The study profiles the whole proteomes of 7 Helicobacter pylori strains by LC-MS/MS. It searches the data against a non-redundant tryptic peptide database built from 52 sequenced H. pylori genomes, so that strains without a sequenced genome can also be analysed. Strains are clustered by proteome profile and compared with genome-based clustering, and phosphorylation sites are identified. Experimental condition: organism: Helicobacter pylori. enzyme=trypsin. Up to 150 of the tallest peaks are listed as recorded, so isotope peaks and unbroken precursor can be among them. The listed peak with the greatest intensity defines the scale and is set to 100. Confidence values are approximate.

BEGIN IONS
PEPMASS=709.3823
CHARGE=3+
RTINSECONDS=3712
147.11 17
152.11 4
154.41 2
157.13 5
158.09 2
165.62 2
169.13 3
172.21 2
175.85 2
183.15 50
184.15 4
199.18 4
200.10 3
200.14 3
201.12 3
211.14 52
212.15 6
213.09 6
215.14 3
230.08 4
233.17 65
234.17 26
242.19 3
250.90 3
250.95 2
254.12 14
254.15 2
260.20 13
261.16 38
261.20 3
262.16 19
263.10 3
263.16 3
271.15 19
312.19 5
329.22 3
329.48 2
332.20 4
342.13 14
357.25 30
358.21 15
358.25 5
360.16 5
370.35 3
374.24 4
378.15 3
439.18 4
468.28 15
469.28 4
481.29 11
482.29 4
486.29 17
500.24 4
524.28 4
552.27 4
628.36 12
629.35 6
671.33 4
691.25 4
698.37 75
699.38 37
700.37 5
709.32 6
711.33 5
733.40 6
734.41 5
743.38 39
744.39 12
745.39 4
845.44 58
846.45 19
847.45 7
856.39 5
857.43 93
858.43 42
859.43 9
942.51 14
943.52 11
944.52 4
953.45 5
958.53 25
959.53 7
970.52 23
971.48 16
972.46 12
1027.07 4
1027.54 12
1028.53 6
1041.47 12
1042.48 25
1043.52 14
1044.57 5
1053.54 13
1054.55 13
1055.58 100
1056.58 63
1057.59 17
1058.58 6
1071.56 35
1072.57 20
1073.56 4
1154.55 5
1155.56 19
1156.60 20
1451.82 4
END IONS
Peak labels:
ion	m/z
y1	147.11
y2	260.20
y3	357.25
y4	486.29
y6	698.37
y7	845.44
y9	1055.58
b2	271.15
b4	481.29
b5	628.36
b6	743.38
b7	857.43
b8	970.52
b9	1071.56
y2-H2O	242.19
y4-H2O	468.28
b2-NH3	254.12
b9-H2O	1053.54
internal-PL-CO	183.15
internal-PL	211.14
internal-PD	213.09
internal-LT	215.14
internal-DN	230.08
internal-LF-CO	233.17
internal-LF	261.16
internal-FD	263.10
internal-LTP	312.19
internal-PDE	342.13
internal-PLF	358.21
internal-FPD	360.16
internal-PDEP	439.18
internal-PDEPI	552.27
internal-PLFDNL	700.37
internal-PL-CO 13C	184.15
internal-PL 13C	212.15
internal-LF-CO 13C	234.17
y2 13C	261.20
y3 13C	358.25
y4-H2O 13C	469.28
b4 13C	482.29
y6 13C	699.38
b6 13C	744.39
b6 13C2	745.39
y7 13C	846.45
y7 13C2	847.45
b7 13C	858.43
b7 13C2	859.43
b9-H2O 13C	1054.55
y9 13C	1056.58
y9 13C2	1057.59
y9 13C3	1058.58
b9 13C	1072.57
Peptide: NRPLFDNLTPLFPDEPIK (almost certain)
Mods: none
Elemental formula: C99H152N24O28
Calculated mass: 2125.1208 Da
Cleavages seen: 13 of 17
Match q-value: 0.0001
Measured neutral mass: 2125.125 Da
Order taken from the database: N1-R2, P3-L4, P10-L11, P13-D14